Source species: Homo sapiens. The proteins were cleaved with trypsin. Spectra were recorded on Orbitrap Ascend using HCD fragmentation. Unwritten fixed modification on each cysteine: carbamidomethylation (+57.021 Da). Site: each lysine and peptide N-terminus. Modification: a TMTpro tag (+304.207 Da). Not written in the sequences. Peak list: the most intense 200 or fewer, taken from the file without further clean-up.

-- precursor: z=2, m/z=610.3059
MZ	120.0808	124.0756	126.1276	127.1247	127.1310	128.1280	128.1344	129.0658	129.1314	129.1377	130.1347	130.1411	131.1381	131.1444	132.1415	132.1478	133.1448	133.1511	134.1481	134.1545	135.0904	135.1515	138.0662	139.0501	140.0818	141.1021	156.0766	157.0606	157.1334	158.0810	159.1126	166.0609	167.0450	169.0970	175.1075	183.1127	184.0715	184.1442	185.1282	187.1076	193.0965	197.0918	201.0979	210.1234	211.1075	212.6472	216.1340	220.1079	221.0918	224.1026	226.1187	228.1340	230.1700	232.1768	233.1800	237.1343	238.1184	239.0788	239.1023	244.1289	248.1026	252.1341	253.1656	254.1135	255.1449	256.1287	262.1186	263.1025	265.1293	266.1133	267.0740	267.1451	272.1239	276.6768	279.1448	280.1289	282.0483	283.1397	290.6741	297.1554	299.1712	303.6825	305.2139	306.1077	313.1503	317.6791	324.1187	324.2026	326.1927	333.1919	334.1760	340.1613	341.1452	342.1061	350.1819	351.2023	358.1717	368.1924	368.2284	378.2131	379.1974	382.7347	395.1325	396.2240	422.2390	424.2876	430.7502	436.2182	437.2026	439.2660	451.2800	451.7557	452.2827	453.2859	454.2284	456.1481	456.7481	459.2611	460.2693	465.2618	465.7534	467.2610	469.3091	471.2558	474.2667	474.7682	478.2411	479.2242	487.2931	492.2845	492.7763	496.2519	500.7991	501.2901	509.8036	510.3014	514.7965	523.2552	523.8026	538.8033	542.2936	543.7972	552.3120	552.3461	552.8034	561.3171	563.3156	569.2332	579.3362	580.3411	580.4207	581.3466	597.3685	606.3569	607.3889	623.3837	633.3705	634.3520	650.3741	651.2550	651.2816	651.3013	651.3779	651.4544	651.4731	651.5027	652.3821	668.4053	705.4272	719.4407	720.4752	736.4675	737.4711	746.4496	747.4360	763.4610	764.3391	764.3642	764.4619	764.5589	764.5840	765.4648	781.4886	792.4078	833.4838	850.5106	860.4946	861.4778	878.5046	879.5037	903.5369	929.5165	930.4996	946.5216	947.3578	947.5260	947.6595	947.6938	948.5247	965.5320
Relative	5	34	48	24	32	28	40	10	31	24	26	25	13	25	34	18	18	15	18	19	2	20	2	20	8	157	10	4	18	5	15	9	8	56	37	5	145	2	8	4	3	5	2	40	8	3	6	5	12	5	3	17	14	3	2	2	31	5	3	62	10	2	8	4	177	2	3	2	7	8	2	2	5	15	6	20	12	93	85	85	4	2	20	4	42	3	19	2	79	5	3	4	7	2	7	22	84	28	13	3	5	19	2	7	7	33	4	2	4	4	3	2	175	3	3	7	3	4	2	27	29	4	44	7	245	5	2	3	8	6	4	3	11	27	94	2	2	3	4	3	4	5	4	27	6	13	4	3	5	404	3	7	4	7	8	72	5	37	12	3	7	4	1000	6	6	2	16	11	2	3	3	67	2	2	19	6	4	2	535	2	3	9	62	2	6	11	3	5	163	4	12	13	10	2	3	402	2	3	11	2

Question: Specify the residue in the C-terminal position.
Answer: G (glycine).

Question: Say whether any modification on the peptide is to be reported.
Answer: Yes. To report: phosphorylation on S6.

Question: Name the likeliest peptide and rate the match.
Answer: FQALNS[+79.9663]VG (0.99)

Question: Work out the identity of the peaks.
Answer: [(175.1075, "y2"), (342.1061, "y3"), (456.1481, "y4"), (569.2332, "y5"), (452.2827, "b1"), (580.3411, "b2"), (651.3779, "b3"), (764.4619, "b4"), (878.5046, "b5"), (244.1289, "y3-H3PO4"), (358.1717, "y4-H3PO4"), (471.2558, "y5-H3PO4"), (542.2936, "y6-H3PO4"), (563.3156, "b2-NH3"), (633.3705, "b3-H2O"), (634.3520, "b3-NH3"), (746.4496, "b4-H2O"), (747.4360, "b4-NH3"), (860.4946, "b5-H2O"), (861.4778, "b5-NH3"), (947.5260, "b6-H3PO4"), (424.2876, "a1"), (552.3461, "a2"), (623.3837, "a3"), (736.4675, "a4"), (850.5106, "a5"), (561.3171, "parent-H3PO4^2"), (157.1334, "int AL-CO"), (185.1282, "int AL"), (228.1340, "int LN"), (239.0788, "int S[+79.9663]V-CO"), (267.0740, "int S[+79.9663]V"), (282.0483, "int NS[+79.9663]"), (299.1712, "int ALN"), (395.1325, "int LNS[+79.9663]"), (120.0808, "immonium F"), (305.2139, "whole tag"), (126.1276, "tag reporter"), (127.1247, "tag reporter"), (127.1310, "tag reporter"), (128.1280, "tag reporter"), (128.1344, "tag reporter"), (129.1314, "tag reporter"), (129.1377, "tag reporter"), (130.1347, "tag reporter"), (130.1411, "tag reporter"), (131.1381, "tag reporter"), (131.1444, "tag reporter"), (132.1415, "tag reporter"), (132.1478, "tag reporter"), (133.1448, "tag reporter"), (133.1511, "tag reporter"), (134.1481, "tag reporter"), (134.1545, "tag reporter"), (135.1515, "tag reporter"), (453.2859, "b1 iso1"), (581.3466, "b2 iso1"), (737.4711, "a4 iso1"), (765.4648, "b4 iso1"), (879.5037, "b5 iso1"), (948.5247, "b6-H3PO4 iso1")]

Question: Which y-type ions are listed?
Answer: y2, y3, y4 and y5.

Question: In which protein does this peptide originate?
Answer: Pleckstrin homology domain-containing family G member 3 (PLEKHG3, A1L390), residues 1212 to 1219.